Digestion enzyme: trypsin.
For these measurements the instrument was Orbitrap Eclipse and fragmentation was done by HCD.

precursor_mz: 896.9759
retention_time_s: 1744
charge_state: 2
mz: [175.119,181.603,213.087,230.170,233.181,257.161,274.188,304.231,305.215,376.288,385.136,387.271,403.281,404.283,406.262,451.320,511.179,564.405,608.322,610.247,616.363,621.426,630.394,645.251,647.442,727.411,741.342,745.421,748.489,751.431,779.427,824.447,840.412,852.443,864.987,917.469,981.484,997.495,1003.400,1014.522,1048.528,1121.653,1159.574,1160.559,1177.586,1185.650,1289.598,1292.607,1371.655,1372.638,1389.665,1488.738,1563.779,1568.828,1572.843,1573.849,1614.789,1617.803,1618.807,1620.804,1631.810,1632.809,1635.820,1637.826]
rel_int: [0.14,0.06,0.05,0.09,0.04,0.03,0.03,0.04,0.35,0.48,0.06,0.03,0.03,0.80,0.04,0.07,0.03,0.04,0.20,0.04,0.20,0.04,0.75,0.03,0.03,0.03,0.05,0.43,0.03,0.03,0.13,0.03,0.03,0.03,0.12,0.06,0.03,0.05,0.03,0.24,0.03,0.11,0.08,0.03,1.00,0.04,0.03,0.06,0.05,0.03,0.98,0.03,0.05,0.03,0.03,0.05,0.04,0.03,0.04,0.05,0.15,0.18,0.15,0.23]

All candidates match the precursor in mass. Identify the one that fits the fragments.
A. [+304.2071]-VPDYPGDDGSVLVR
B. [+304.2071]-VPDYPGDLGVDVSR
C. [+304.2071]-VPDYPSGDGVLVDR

Best fit: A

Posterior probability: 0.99
Peak annotations: 1177.586 -> y11, 1389.665 -> y13, 404.283 -> b1, 630.394 -> y6, 376.288 -> a1, 745.421 -> y7, 305.215 -> whole tag, 1014.522 -> y10, 616.363 -> b3, 175.119 -> y1, 779.427 -> b4, 1159.574 -> y11-H2O, 917.469 -> y9, 385.136 -> int(PGDD), 1292.607 -> y12, 1371.655 -> y13-H2O, 997.495 -> y10-NH3, 213.087 -> int(PD), 1372.638 -> y13-NH3, 751.431 -> a4, 387.271 -> y3, 645.251 -> int(PDYPGD), 1160.559 -> y11-NH3, 1048.528 -> b7, 1289.598 -> b10-H2O, 274.188 -> y2, 727.411 -> y7-H2O, 257.161 -> y2-NH3